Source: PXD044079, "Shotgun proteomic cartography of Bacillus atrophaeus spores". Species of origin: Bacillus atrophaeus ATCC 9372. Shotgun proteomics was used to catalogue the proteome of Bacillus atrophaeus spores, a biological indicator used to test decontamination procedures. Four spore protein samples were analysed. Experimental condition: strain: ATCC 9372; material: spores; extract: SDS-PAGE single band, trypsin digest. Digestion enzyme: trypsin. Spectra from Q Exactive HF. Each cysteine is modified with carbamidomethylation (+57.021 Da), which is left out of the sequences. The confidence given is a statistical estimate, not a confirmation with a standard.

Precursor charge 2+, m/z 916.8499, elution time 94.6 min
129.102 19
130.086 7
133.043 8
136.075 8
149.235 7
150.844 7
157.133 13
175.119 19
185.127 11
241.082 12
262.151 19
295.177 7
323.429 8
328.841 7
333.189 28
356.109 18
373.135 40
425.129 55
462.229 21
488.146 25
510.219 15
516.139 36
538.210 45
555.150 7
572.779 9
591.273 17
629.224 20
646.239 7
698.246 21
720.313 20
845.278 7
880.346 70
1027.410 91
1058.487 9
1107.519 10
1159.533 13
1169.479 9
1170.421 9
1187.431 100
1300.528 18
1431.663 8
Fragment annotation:
y9: 1187.431
y8: 1027.410
y7: 880.346
b3: 373.135
b4-NH3: 516.139
y3: 333.189
y4: 462.229
y6: 720.313
b5-NH3: 629.224
y1: 175.119
y2: 262.151
b3-NH3: 356.109
y10: 1300.528
y5: 591.273
b2-NH3: 241.082
y9-NH3: 1170.421
imm C(cam): 133.043
Assignment: QEDCLCFCEEEASR (99%)
Modified residues: only the fixed ones; Mass error: +2.2 ppm; Explained intensity: 62%; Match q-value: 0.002; From protein: Factor interacting with DNA helicase PcrA (BATR1942_16680, A0ABN3ZF98); Protein positions: 16-29; Neutral mass: 1831.685 Da